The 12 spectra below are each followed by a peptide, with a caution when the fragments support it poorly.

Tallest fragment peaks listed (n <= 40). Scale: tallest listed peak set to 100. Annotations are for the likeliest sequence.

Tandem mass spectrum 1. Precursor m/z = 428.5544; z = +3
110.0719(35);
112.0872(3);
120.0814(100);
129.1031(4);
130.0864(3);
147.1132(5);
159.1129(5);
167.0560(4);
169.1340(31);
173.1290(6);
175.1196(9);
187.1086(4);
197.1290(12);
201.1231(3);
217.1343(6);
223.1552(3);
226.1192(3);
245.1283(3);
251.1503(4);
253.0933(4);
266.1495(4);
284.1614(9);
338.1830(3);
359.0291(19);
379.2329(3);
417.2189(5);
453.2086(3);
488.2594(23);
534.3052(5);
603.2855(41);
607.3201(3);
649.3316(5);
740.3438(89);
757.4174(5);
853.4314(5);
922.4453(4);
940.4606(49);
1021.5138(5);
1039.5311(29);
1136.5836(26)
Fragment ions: 175.12 y1 +R; 417.22 y3 +QN; 488.26 y4 +A; 603.29 y5 +D; 740.34 y6 +H; 853.43 y7 +I; 940.46 y8 +S; 1039.53 y9 +V; 1136.58 y10 +P; 245.13 b2 +FP; 922.45 y8-H2O; 1021.51 y9-H2O; 217.13 a2; 159.11 int VS-CO; 169.13 int PV-CO; 173.13 int SI-CO; 187.11 int VS; 197.13 int PV; 201.12 int SI; 223.16 int IH-CO; 251.15 int IH; 253.09 int HD; 266.15 int PVS-H2O; 284.16 int PVS; 338.18 int SIH; 453.21 int SIHD; 534.31 int PVSIH; 649.33 int PVSIHD; 110.07 H immonium; 112.09 R-NH3 immonium; 120.08 F immonium
Peptide: FPVSIHDAQNR
How sure: secure, 99%
Lower-ranked matches: none found
Modified residues: none; Mass error: -0.4 ppm; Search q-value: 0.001

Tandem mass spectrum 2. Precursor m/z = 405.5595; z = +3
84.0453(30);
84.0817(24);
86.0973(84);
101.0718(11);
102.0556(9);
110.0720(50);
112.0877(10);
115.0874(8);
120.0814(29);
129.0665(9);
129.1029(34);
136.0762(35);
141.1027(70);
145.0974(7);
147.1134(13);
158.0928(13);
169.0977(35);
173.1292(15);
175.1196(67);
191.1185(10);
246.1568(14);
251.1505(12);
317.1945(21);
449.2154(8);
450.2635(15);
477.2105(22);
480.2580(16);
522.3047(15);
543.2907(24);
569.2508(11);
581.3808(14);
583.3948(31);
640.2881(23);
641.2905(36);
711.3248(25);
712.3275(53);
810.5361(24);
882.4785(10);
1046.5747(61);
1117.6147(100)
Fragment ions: 175.12 y1 +R; 543.29 y5; 1046.57 y9; 1117.61 y10 +A; 169.10 b2 +PA; 158.09 y1-NH3; 882.48 y8-NH3; 141.10 a2; 84.05 E-H2O immonium; 86.10 L/I immonium; 102.06 E immonium; 112.09 R-NH3 immonium; 120.08 F immonium
Peptide: PAFSLRPAAER
How sure: secure, 99%
Lower-ranked matches: none found
Modified residues: none; Mass error: -0.1 ppm; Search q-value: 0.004

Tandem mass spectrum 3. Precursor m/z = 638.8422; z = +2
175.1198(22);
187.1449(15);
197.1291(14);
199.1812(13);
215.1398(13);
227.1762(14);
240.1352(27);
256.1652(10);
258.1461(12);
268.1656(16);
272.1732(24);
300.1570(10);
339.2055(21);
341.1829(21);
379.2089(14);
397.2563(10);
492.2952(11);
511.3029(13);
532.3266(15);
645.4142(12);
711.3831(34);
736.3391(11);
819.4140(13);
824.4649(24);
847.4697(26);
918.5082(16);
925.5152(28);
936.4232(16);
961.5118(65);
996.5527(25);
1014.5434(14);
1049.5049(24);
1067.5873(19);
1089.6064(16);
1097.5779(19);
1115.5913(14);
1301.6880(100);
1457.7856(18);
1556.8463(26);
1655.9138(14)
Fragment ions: 175.12 y1 +R; 736.34 y6; 936.42 y8 +EA; 1049.50 y9 +L; 227.18 b2 +LL; 199.18 a2
Peptide: LLLEAFNGDQR at M+1
How sure: favoured, 70%
Lower-ranked matches: something unlisted (outside chance, 30%)

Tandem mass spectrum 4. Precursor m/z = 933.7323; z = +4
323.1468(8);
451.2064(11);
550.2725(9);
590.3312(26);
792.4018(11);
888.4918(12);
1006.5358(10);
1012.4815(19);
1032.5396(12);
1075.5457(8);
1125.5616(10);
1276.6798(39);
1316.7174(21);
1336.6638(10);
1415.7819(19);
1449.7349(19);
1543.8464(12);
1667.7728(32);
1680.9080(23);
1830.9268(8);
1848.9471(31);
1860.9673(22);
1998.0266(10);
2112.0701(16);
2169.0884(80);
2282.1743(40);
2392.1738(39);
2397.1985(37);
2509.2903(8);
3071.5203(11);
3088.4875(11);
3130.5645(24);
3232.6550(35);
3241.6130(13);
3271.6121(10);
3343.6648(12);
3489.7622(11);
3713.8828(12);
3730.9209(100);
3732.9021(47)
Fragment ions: 1860.97 y19; 1998.03 y20 +H; 2112.07 y22 +GG; 2169.09 y23 +G; 2282.17 y24 +I; 2397.20 y25 +D; 1032.54 y32³⁺; 3232.66 y33 +H; 3489.76 y35 +EQ; 792.40 b7; 1006.54 b9 +TL; 1449.73 b13; 3088.49 b30; 3343.66 b33 +IAA; 1075.55 b10-H2O; 3730.92 prec; 323.15 int QHG
Peptide: IQEQHGVTLSQLDIGGGHGVAYRPGEAAMDIAALGAK at M+1
How sure: probable, 90%
Lower-ranked matches: none found
Modified residues: none; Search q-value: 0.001

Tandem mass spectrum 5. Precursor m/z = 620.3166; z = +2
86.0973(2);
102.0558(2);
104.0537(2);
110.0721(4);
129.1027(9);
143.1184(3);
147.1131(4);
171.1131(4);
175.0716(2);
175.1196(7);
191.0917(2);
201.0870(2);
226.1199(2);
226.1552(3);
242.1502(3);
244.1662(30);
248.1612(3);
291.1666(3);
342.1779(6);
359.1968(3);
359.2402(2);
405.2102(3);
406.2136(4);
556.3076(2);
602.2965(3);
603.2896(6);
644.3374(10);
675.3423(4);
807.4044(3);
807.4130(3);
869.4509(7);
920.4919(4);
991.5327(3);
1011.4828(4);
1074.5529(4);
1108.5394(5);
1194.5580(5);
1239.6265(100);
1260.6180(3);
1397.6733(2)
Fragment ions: 147.11 y1 +K; 291.17 y3 +SG; 644.34 y7; 869.45 y9 +PQ; 171.11 b2 +AV; 242.15 b3 +A; 129.10 y1-H2O; 675.34 b7-H2O; 143.12 a2; 102.06 E immonium
Peptide: AVAEPQPGAQSGK
How sure: favoured, 70%
Lower-ranked matches: something unlisted (outside chance, 30%)

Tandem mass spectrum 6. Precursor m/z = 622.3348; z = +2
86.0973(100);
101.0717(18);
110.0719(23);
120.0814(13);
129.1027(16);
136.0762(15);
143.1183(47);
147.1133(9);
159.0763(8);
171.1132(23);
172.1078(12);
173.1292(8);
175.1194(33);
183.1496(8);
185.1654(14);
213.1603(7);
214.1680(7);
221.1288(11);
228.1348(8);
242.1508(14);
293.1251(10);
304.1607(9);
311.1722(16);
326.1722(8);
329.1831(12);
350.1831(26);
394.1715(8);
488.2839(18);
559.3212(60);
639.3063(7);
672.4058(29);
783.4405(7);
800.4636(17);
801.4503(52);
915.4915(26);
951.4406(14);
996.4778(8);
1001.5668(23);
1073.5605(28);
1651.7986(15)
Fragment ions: 175.12 y1 +R; 304.16 y2 +E; 488.28 y4 +AL; 559.32 y5 +A; 672.41 y6 +I; 800.46 y7 +Q; 915.49 y8 +N(+0.98); 1073.56 y10 +GT; 171.11 b2 +GL; 228.13 b3 +G; 329.18 b4 +T; 783.44 y7-NH3; 311.17 b4-H2O; 143.12 a2; 159.08 int GT; 242.15 int QI; 86.10 L/I immonium; 101.07 Q immonium
Peptide: GLGTN(+0.98)QIAALER
How sure: probable, 85%
Lower-ranked matches: GLGTNQ(+0.98)IAALER (outside chance, 10%)
Modified residues: deamidation on N5; Mass error: -1.4 ppm

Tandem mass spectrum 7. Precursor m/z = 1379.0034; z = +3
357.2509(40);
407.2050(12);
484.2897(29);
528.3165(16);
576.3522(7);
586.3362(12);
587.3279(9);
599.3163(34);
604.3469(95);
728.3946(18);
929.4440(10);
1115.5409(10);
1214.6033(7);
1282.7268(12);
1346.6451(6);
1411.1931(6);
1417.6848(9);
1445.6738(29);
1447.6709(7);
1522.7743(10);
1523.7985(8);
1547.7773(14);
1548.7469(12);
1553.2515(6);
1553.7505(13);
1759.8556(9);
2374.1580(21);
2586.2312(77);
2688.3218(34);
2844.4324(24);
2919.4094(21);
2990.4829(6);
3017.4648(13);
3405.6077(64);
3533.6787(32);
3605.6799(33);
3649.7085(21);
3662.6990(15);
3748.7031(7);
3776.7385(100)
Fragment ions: 357.25 y3 +PIK; 528.32 y5 +GN; 728.39 y7 +AE; 1115.54 y11; 1214.60 y12 +V; 1547.78 y15 +YAV; 1759.86 y17 +PD; 2688.32 y26; 3649.71 y35; 484.29 b4; 599.32 b5 +D; 929.44 b8 +SNE; 1445.67 b13; 2374.16 b22; 2586.23 b24 +PD; 2919.41 b27 +YAV; 1553.25 b29²⁺ +VS; 3405.61 b32 +GQD; 3605.68 b34 +AE; 3662.70 b35 +G; 3776.74 b36 +N; 1417.68 a13; 1553.75 b29²⁺ isotope
Peptide: RVLDDSNEGC(+57.02)LSVPGAYAELARPDYAVVSGQDAEGNPIK at M+2
How sure: probable, 90%
Lower-ranked matches: none found
Modified residues: carbamidomethylation on C10; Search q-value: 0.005

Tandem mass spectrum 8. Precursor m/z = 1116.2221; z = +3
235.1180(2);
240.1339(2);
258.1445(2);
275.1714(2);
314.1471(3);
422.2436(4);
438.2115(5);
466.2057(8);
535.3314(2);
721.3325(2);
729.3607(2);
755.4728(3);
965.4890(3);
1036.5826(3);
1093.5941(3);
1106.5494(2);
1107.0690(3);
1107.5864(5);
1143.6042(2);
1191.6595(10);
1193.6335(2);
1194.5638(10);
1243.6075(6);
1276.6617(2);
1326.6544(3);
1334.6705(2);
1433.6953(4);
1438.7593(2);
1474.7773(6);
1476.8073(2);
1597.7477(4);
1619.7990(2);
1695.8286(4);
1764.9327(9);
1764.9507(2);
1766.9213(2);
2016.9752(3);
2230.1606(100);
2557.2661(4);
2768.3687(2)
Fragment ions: 1143.60 y9; 2768.37 y25; 466.21 b5; 438.21 a5
Peptide: AHQ(+0.98)AGLTVISVMGTDELHVAGDWRPVFPEGR
How sure: uncertain, 45%
Lower-ranked matches: something unlisted (uncertain, 55%)

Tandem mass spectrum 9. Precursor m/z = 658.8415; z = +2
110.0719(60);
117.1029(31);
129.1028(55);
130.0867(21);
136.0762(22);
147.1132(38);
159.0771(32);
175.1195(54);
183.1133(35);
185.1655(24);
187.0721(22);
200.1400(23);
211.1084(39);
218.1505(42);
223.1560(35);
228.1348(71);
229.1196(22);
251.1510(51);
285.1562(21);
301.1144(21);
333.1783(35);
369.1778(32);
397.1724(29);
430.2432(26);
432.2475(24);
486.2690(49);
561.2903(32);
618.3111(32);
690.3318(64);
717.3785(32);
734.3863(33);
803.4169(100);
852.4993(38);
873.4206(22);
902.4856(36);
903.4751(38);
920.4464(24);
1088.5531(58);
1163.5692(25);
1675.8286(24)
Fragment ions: 147.11 y1 +K; 218.15 y2 +A; 333.18 y3 +D; 432.25 y4 +V; 561.29 y5 +E; 690.33 y6 +E; 803.42 y7 +I; 902.49 y8 +V; 1088.55 y10 +GE; 228.13 b2 +LN; 285.16 b3 +G; 129.10 y1-H2O; 130.09 y1-NH3; 211.11 b2-NH3; 397.17 b4-NH3; 200.14 a2; 159.08 int GE-CO; 187.07 int GE; 229.12 int EV; 301.11 int NGE
Peptide: LNGEVIEEVDAK at M+1
How sure: secure, 99%
Lower-ranked matches: none found
Modified residues: none; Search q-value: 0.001

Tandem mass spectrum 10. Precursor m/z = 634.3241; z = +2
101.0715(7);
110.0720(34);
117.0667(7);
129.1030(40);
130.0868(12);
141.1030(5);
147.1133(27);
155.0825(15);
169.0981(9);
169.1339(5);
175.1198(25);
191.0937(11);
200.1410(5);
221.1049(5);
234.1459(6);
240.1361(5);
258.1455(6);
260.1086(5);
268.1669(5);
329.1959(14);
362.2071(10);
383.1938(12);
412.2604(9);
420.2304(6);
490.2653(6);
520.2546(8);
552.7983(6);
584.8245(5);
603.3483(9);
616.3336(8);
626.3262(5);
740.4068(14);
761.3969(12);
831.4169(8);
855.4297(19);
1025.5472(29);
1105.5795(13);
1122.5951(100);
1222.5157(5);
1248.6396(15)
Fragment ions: 147.11 y1 +K; 362.21 y3 +SQ; 490.27 y4 +Q; 603.35 y5 +L; 740.41 y6 +H; 855.43 y7 +D; 1025.55 y9 +GL; 1122.60 y10 +P; 129.10 y1-H2O; 130.09 y1-NH3; 258.15 y2-NH3; 1105.58 y10-NH3; 552.80 y10-H2O²⁺; 117.07 a2; 155.08 int PG; 268.17 int PGL; 383.19 int PGLD; 520.25 int PGLDH; 101.07 Q immonium; 110.07 H immonium
Peptide: GSPGLDHLQSQK at M+1
How sure: secure, 99%
Lower-ranked matches: none found
Modified residues: none; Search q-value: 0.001

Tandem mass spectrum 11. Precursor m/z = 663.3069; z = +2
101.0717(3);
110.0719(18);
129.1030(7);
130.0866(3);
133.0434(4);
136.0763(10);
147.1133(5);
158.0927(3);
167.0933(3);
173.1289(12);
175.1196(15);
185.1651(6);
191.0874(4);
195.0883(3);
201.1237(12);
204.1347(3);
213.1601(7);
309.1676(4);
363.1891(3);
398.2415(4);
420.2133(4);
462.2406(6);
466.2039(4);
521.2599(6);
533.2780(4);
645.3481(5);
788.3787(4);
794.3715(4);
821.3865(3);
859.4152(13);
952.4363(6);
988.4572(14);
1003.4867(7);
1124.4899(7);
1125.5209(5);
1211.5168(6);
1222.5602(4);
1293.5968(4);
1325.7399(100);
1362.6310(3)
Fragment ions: 147.11 y1 +K; 204.13 y2 +G; 420.21 y4 +SE; 521.26 y5 +T; 794.37 y7 +SW; 952.44 y9 +GT; 1124.49 y11 +GD; 1211.52 y12 +S; 201.12 b2 +LS; 129.10 y1-H2O; 130.09 y1-NH3; 173.13 a2
Peptide: LSGDGTSWTSEGK at M+1
How sure: secure, 99%
Lower-ranked matches: none found
Modified residues: none; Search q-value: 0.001

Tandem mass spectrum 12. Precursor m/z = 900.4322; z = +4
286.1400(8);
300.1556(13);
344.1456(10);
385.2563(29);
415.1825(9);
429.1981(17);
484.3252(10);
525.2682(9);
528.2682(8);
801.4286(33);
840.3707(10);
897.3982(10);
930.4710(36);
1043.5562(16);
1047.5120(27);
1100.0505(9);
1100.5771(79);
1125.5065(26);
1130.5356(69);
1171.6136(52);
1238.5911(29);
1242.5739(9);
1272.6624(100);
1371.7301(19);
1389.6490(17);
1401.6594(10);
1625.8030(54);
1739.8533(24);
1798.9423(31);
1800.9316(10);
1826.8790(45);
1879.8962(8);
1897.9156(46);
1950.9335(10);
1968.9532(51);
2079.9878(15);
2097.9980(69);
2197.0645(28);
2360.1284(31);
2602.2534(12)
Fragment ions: 1130.54 y9; 1625.80 y14; 1739.85 y15 +N; 1826.88 y16 +S; 1897.92 y17 +A; 1968.95 y18 +A; 2098.00 y19 +E; 2197.06 y20 +V; 2360.13 y21 +Y; 2602.25 y23 +EL; 286.14 b3 +VAD; 525.27 b6 +PAA; 897.40 b10; 1125.51 b12 +VE; 1238.59 b13 +L; 1401.66 b14 +Y; 1879.90 y17-H2O; 1950.93 y18-H2O; 2079.99 y19-H2O; 300.16 int VEA; 415.18 int GEEV
Peptide: VADPAAGGEEVELYVEAASNPVLADHRPTYEGDR at M+1
How sure: probable, 90%
Lower-ranked matches: none found
Modified residues: none; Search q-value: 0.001

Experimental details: Material from Streptomyces rimosus subsp. rimosus was analysed. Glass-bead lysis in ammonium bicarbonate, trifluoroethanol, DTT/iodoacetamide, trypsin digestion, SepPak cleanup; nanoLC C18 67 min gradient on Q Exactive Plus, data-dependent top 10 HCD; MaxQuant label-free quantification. Proteins were digested with trypsin. The software merged each recognised isotope cluster into one peak at charge 1.